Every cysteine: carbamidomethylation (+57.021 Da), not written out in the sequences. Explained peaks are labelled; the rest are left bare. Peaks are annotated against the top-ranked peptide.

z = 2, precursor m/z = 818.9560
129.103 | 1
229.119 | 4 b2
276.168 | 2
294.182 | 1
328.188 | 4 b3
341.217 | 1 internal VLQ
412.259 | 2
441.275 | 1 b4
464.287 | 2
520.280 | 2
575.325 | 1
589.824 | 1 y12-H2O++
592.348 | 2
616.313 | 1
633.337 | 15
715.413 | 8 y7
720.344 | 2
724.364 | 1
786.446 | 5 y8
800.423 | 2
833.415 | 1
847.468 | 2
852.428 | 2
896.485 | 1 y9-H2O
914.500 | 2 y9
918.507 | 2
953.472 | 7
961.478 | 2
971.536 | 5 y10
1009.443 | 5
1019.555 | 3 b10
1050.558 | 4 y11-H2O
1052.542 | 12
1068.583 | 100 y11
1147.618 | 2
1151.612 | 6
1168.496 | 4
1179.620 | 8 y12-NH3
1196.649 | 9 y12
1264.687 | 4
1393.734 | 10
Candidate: VEVLQPGQAPSVLGSR
Estimated probability: 0.99
Mods: none
Monoisotopic mass: 1635.8944 Da
Mass error: +1.8 ppm
Matched intensity: 63%
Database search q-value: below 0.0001
From protein: Uncharacterized protein (BN1205_099220, B6K993)
Position in protein: 107-122
Measured neutral mass: 1635.897 Da
Order not fixed by the main ion series: V1-E2, S11-R16
Looks chimeric with: LLCTGATATIPQNFK, charge 2, m/z 817.94; its peaks: y2 294.182, b6 616.313, y5 633.337, y7 847.468, y8 918.507, y11 1147.618

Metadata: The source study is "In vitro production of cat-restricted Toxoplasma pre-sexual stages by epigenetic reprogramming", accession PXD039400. Species in the dataset: Homo sapiens and Toxoplasma gondii RH. Sample details: strain: RH AP2XII-1 mAID / AP2XI-2 mAID; material: infected human foreskin fibroblast cells; genotype: AP2XII-1 and AP2XI-2 conditional double knockdown (auxin-inducible degron); treatment: indole-3-acetic acid (AP2 depletion); time: 48 h; medium: DMEM with 10% fetal bovine serum. Digestion protease: trypsin. MS used: Q Exactive HF.